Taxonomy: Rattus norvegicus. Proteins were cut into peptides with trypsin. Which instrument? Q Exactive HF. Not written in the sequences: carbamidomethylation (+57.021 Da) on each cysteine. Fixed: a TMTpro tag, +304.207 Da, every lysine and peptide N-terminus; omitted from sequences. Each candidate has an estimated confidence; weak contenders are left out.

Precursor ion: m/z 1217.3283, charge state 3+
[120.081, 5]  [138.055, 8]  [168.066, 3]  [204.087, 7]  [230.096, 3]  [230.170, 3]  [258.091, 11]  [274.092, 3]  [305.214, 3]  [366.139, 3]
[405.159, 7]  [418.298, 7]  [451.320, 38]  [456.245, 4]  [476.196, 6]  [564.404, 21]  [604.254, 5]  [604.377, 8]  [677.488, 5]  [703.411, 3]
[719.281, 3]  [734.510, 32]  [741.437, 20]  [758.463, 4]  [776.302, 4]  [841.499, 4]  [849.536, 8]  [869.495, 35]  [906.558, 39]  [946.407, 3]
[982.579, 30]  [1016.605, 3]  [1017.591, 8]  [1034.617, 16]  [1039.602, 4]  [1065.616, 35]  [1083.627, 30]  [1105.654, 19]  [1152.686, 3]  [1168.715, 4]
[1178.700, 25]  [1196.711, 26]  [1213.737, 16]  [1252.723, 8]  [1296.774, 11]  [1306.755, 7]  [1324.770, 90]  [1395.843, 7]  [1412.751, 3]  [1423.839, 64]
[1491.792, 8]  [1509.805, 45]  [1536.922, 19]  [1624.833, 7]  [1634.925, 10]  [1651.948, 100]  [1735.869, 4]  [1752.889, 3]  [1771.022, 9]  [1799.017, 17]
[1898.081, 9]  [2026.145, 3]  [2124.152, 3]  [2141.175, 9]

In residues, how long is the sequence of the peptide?
Number of residues: 26.

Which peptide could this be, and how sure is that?
- LWHQLTLQVLDFVQDPCFAQGDGLIK (prob. 99%)

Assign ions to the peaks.
Imm-F 120.081 | int PC-CO 230.096 | int PC 258.091 | cleaved tag 305.214 | int PCF 405.159 | b1 418.298 | y1 451.320 | int QVLD 456.245 | int PCFA 476.196 | y2 564.404 | int PCFAQ 604.254 | b2 604.377 | y3 677.488 | b9-H2O++ 703.411 | y4 734.510 | b3 741.437 | a4 841.499 | y5 849.536 | b4 869.495 | y6 906.558 | b5 982.579 | y7-H2O 1016.605 | y7-NH3 1017.591 | y7 1034.617 | b6-H2O 1065.616 | b6 1083.627 | y8 1105.654 | a7 1168.715 | b7-H2O 1178.700 | b7 1196.711 | y9 1252.723 | a8 1296.774 | b8-H2O 1306.755 | b8 1324.770 | a9 1395.843 | y10 1412.751 | b9 1423.839 | y11-H2O 1491.792 | y11 1509.805 | b10 1536.922 | y12 1624.833 | b11-NH3 1634.925 | b11 1651.948 | y13-NH3 1735.869 | y13 1752.889 | a12 1771.022 | b12 1799.017 | b13 1898.081 | b14 2026.145 | b15-NH3 2124.152 | b15 2141.175

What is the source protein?
26S proteasome non-ATPase regulatory subunit 13 (Psmd13, B0BN93), residues 33 to 58.